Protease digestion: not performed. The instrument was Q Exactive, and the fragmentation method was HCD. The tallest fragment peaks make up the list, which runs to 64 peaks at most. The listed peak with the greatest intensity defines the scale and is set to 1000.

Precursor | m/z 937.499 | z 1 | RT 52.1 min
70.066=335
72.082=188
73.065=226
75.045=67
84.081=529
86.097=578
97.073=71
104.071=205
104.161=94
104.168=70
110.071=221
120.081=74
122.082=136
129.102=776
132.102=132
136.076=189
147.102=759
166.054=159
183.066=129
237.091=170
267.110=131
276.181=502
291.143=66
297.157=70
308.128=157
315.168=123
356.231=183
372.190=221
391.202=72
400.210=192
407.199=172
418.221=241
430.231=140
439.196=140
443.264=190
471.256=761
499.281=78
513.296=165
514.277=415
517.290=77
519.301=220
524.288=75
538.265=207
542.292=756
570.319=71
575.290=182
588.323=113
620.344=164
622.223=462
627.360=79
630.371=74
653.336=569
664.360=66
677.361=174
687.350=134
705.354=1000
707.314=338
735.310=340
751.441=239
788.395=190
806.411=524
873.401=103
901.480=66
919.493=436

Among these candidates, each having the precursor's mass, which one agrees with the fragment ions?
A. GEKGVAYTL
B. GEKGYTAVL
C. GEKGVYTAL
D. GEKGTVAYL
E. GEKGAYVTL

GEKGVAYTL (A).

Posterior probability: 99%
Annotation: 705.35 -> b7; 471.26 -> b5; 542.29 -> b6; 86.10 -> imm. L/I; 84.08 -> imm. K-NH3; 806.41 -> b8; 919.49 -> parent-H2O; 751.44 -> y7; 372.19 -> b4; 443.26 -> a5; 788.40 -> b8-H2O; 136.08 -> imm. Y; 72.08 -> imm. V; 356.23 -> int. KGVA; 677.36 -> a7; 687.35 -> b7-H2O; 132.10 -> y1; 315.17 -> b3; 524.29 -> b6-H2O; 391.20 -> int. GVAY